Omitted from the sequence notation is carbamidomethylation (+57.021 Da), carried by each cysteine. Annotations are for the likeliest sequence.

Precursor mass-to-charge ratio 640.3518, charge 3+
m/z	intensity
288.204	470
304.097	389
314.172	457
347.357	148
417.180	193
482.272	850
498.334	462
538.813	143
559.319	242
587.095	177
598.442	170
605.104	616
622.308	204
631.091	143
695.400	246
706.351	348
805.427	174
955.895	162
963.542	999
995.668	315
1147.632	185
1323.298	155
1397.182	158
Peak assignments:
  288.204 y2+ +IR
  963.542 y9+
  482.272 y9++
  538.813 y10++ +L
  695.400 y13++ +LEA
  304.097 b3+ +GMD
  417.180 b4+ +L
  314.172 int LEA
Possible sequences:
1) GMDLLLEALPAALHADIR | 90%
Monoisotopic mass: 1918.0346 Da
Error: -0.5 ppm
Cleavages seen: 6 of 17
Protein match: Glycogen synthase (glgA, Q1DCS0)
Species: Myxococcus xanthus
Observed mass: 1918.034 Da
Order not shown by the fragments: G1-D3, L6-A8, P10-D16, I17-R18

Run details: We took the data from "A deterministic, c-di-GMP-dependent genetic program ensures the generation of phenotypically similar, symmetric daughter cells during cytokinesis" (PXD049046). Origin (species): Myxococcus xanthus. Sample conditions: material: cells; treatment: biotin 100 µM and cephalexin 35 µg/ml; time: 4 h; medium: 1% CTT liquid medium; extract: streptavidin enrichment of biotinylated proteins, on-bead tryptic digest. Proteolytic enzyme: trypsin. Setup: Orbitrap Exploris 480, HCD.